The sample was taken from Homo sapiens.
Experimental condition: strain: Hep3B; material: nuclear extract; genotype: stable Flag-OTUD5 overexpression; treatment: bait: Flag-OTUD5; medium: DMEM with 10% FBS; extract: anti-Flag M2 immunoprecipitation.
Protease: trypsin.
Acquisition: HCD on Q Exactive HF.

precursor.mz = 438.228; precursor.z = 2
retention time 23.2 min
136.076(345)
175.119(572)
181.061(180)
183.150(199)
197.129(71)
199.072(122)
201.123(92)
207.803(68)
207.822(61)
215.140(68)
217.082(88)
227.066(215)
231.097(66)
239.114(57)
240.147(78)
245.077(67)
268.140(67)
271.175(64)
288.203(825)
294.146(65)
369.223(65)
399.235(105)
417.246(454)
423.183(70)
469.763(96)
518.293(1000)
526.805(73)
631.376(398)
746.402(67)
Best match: EDLTEIR
Match probability: 99%
Modified residues: none | Calculated monoisotopic mass: 874.4396 Da | Intensity explained: 71% | Measured neutral mass: 874.441 Da
Marked peaks:
175.119	y1
288.203	y2
417.246	y3
518.293	y4
631.376	y5
746.402	y6
245.077	b2
271.175	y2-NH3
399.235	y3-H2O
227.066	b2-H2O
217.082	a2
197.129	internal-LT-H2O
215.140	internal-LT
231.097	internal-TE